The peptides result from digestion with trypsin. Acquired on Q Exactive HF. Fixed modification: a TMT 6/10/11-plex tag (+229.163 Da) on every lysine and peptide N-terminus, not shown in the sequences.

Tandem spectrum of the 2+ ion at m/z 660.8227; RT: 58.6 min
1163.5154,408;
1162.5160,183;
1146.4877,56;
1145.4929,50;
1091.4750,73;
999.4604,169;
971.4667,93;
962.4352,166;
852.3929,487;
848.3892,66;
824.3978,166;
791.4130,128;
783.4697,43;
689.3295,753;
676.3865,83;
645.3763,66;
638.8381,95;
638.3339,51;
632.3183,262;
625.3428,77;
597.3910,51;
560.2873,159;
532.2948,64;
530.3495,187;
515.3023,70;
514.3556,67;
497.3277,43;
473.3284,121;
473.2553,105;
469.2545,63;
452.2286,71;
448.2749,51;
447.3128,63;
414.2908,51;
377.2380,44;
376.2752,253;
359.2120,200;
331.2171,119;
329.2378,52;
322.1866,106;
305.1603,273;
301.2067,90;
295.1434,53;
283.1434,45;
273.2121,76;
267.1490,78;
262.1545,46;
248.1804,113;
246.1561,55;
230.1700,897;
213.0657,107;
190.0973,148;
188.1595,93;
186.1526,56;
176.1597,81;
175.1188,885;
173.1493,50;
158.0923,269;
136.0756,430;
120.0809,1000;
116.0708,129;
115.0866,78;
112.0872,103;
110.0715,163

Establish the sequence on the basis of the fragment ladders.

Since the precursor at m/z 660.8227 has charge 2+, its neutral mass is 1319.631 Da.

Beginning at water plus a proton (19.018), read the y ions from the C-terminus:
y1 175.1188: +156.1010 = R
y2 322.1866: +147.0678 = F
y3 469.2545: +147.0679 = F
y4 632.3183: +163.0638 = Y
y6 848.3892: +216.0709 = perhaps D + T, or E + S (order unknown)
y7 962.4352: +114.0460 = N
How far from the last y ion to MH+? 358.20 = E with the terminal +229.16

Starting from a proton (1.007), the b series reads from the N-terminus:
b1 359.2120: +358.2047 = E with the terminal +229.16
b2 473.2553: +114.0433 = N
b3 560.2873: +87.0320 = S
b4 689.3295: +129.0422 = E
b5 852.3929: +163.0634 = Y
b6 999.4604: +147.0675 = F
Step from the last b ion to MH+ less water: 303.17 = perhaps F + R (order unknown)

Matched peptide: ENSEYFFR. Calculated mass: 1319.635 Da.

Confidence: almost certain
Ions assigned: imm R-NH3 (112.0872), imm F (120.0809), imm Y (136.0756), y1-NH3 (158.0923), y1 (175.1188), cleaved tag (230.1700), FF-CO internal (267.1490), FF internal (295.1434), y2-NH3 (305.1603), y2 (322.1866), a1 (331.2171), b1 (359.2120), y3-NH3 (452.2286), y3 (469.2545), b2 (473.2553), a3 (532.2948), b3 (560.2873), y4 (632.3183), b4 (689.3295), a5 (824.3978), y6 (848.3892), b5 (852.3929), y7 (962.4352), a6 (971.4667), b6 (999.4604)